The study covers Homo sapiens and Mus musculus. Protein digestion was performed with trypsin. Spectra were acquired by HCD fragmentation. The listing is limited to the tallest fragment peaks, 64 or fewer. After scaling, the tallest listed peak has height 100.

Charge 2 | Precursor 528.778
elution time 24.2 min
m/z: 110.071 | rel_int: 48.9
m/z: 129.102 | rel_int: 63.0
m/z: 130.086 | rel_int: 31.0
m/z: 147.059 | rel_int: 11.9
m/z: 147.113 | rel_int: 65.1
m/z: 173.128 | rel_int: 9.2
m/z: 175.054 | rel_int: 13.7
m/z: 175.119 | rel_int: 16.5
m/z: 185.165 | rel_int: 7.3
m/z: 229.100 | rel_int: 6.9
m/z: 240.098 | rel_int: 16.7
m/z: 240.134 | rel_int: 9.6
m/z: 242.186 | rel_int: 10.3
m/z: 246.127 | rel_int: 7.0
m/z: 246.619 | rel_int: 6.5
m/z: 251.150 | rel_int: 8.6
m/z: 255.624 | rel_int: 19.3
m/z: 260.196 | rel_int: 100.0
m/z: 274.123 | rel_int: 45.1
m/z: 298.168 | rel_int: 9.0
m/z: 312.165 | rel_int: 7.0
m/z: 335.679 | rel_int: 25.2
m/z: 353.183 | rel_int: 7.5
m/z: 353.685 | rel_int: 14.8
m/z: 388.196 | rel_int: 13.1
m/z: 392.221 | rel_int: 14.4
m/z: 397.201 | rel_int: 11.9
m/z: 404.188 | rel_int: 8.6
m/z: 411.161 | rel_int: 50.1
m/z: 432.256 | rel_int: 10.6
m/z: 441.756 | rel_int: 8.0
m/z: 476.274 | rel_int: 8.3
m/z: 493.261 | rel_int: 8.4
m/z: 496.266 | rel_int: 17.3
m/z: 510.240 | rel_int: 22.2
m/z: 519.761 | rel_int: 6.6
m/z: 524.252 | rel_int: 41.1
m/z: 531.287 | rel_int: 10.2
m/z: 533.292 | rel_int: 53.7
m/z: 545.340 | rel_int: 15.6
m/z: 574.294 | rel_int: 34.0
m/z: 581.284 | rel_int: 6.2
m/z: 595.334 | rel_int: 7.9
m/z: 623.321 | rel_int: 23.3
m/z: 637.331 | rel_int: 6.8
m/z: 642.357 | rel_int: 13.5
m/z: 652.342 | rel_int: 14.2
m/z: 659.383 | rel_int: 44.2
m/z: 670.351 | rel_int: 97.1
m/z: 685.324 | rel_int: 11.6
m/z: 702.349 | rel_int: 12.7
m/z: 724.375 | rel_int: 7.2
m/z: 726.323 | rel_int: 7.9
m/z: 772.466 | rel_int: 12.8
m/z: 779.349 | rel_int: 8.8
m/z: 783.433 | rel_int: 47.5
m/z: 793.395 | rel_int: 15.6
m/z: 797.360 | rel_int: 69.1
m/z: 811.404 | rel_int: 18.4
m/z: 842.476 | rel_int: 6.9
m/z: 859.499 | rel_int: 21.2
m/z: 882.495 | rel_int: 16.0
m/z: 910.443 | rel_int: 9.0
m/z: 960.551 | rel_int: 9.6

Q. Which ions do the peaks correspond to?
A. 147.113 y1; 260.196 y2; 476.274 y4; 533.292 y5; 670.351 y6; 335.679 y6++; 783.433 y7; 392.221 y7++; 441.756 y8++; 493.261 y9++; 175.054 b2; 274.123 b3; 581.284 b6; 797.360 b8; 910.443 b9; 129.102 y1-H2O; 130.086 y1-NH3; 242.186 y2-H2O; 652.342 y6-H2O; 779.349 b8-H2O; 147.059 a2; 246.127 a3; 251.150 int IH; 411.161 int HGTD; 110.071 imm(H)

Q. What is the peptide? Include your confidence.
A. ACVIHGTDLK 0.99

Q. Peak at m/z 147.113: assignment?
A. m/z 147.113 is identified as y1, representing the last residue (K), charge 1+.